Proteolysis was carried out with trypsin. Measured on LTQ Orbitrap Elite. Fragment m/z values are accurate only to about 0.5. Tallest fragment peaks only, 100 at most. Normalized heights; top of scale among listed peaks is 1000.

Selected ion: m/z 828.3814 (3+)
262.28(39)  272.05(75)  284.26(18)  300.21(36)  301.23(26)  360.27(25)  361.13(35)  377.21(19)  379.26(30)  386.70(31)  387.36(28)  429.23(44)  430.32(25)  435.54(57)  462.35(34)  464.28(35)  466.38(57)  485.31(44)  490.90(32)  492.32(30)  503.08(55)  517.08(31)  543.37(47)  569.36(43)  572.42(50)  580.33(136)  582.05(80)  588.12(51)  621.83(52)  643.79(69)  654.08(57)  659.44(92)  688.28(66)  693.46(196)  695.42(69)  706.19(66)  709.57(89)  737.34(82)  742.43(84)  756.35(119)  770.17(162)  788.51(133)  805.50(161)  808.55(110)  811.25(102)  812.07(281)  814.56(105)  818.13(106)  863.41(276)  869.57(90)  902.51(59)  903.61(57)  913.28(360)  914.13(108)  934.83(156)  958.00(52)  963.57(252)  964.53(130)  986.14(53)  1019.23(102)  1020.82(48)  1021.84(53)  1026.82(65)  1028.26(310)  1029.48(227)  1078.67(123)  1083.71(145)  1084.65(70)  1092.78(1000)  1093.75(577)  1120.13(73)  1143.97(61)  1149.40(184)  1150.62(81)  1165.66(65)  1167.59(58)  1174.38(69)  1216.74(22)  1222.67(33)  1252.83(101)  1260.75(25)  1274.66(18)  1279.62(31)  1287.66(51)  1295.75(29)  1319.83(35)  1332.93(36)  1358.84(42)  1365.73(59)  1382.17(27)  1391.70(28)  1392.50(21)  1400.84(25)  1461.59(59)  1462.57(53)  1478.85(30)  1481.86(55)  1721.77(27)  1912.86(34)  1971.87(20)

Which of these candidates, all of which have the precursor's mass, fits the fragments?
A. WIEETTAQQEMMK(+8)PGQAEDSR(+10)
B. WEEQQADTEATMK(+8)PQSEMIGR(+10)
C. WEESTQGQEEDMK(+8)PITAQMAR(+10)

It's A: WIEETTAQQEMMK(+8)PGQAEDSR(+10).

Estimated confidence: almost certain
Fragment assignments: 386.70: y7++; 869.57: y8; 913.28: y16++; 963.57: y17++; 1028.26: y18++; 1092.78: y19++; 1149.40: y20++; 300.21: b2; 429.23: b3; 659.44: b5; 1216.74: b10; 818.13: y14-H2O++; 1019.23: y18-H2O++; 1083.71: y19-H2O++; 742.43: b6-H2O